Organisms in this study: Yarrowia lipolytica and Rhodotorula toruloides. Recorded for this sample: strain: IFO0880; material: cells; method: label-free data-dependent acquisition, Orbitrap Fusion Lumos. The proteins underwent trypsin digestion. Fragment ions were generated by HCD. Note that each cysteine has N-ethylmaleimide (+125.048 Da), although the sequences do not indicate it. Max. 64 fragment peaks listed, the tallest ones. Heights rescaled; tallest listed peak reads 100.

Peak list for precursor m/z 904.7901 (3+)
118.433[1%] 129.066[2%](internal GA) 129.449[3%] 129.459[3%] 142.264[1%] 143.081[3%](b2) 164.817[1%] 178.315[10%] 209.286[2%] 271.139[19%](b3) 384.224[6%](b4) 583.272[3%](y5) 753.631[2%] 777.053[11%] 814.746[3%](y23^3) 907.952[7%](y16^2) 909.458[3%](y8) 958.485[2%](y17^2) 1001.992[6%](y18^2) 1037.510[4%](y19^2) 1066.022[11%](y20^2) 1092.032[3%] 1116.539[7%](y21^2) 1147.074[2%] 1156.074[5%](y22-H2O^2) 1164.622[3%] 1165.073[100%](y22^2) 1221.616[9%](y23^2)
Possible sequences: {"AAQLPTGASTPSRPQPQDNIVSFSDK": "highly likely, 90%"}
Modified residues: none | Elemental formula: C116H186N34O41 | Calculated monoisotopic mass: 2711.3515 Da | Precursor error: -1.1 ppm | Bonds covered: 11 of 25 | Source protein: ATP-citrate synthase (FGENESH: predicted gene_11.31, A0A0K3CJ29) | Position in protein: 504-529 | Species: Rhodotorula toruloides | Precursor neutral mass: 2711.348 Da | Order taken from the database: P11-D18, N19-V21, S22-K26